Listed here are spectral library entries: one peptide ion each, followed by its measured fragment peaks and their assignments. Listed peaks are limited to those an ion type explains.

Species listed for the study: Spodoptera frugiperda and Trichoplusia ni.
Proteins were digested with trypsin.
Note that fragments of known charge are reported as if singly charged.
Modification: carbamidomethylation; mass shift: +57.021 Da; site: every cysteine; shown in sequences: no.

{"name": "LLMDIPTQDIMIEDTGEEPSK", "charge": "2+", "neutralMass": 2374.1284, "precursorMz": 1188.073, "peakList": {"129.103": [21, "y1-H2O"], "171.113": [24, "internal-PT-CO"], "199.107": [24, "internal-PT"], "199.181": [267, "a2"], "201.124": [24, "internal-DI-CO"], "227.176": [390, "b2"], "229.117": [22, "internal-DI"], "247.074": [100, "internal-MD"], "309.156": [27, "internal-PTQ-H2O"], "313.191": [35, "y3-H2O"], "327.165": [31, "internal-PTQ"], "331.197": [207, "y3"], "345.141": [23, "internal-TQD"], "360.159": [322, "internal-LMD"], "445.249": [123, "a4"], "460.241": [72, "y4"], "473.243": [530, "b4"], "555.282": [100, "internal-PTQDI"], "558.333": [110, "a5"], "586.331": [24, "b5"], "646.305": [86, "y6"], "747.353": [255, "y7"], "862.380": [163, "y8"], "991.418": [241, "y9"], "1104.503": [141, "y10"], "1235.537": [193, "y11"], "1331.601": [23, "y12-NH3"], "1348.631": [80, "y12"], "1463.657": [149, "y13"], "1591.703": [24, "y14"], "1692.768": [37, "y15"], "1771.806": [72, "y16-H2O"], "1789.812": [1000, "y16"]}}
Conf.: 99%

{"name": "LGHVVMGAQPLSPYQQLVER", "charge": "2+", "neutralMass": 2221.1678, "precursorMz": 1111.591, "peakList": {"175.118": [37, "y1"], "195.087": [15, "internal-GH"], "209.139": [34, "internal-HV-CO"], "237.134": [35, "internal-HV"], "290.162": [10, "b3-H2O"], "294.156": [36, "internal-GHV"], "304.163": [15, "y2"], "308.172": [497, "b3"], "336.202": [25, "internal-HVV"], "379.246": [131, "a4"], "393.224": [40, "internal-GHVV"], "403.229": [15, "y3"], "407.241": [330, "b4"], "478.314": [61, "a5"], "506.308": [269, "b5"], "516.316": [11, "y4"], "609.357": [16, "a6"], "637.348": [155, "b6"], "644.370": [12, "y5"], "694.372": [66, "b7"], "737.411": [23, "a8"], "765.408": [128, "b8"], "772.429": [11, "y6"], "865.467": [11, "a9"], "875.452": [12, "b9-H2O"], "893.468": [150, "b9"], "1015.512": [27, "y8-NH3"], "1026.555": [11, "y18 2+"], "1032.554": [209, "y8"], "1102.559": [11, "y9-NH3"], "1103.078": [15, "precursor-NH3 2+"], "1103.591": [26, "b11"], "1119.582": [104, "y9"], "1232.660": [25, "y10"], "1312.700": [15, "y11-NH3"], "1329.717": [1000, "y11"], "1439.759": [72, "y12-H2O"], "1457.773": [265, "y12"], "1528.828": [95, "y13"], "1568.806": [21, "y14-NH3"], "1585.833": [646, "y14"], "1716.875": [553, "y15"], "1815.954": [211, "y16"], "1915.030": [58, "y17"], "2222.166": [70, "precursor"]}}
Conf.: 99%

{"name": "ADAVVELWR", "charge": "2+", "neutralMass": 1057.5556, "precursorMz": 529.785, "peakList": {"143.118": [55, "internal-AV-CO"], "159.076": [60, "a2"], "159.092": [12, "Imm-W"], "171.113": [32, "internal-AV"], "175.120": [55, "y1"], "187.071": [162, "b2"], "229.118": [15, "internal-VE"], "230.114": [32, "a3"], "240.098": [11, "b3-H2O"], "258.109": [352, "b3"], "286.141": [27, "internal-DAV"], "329.182": [69, "a4"], "339.166": [11, "b4-H2O"], "342.202": [13, "internal-VEL"], "344.170": [23, "y2-NH3"], "357.177": [80, "b4"], "361.199": [53, "y2"], "457.256": [14, "y3-NH3"], "474.283": [126, "y3"], "585.313": [16, "y4-H2O"], "603.326": [325, "y4"], "702.394": [1000, "y5"], "801.463": [319, "y6"], "872.500": [293, "y7"], "987.524": [53, "y8"]}}
Conf.: 99%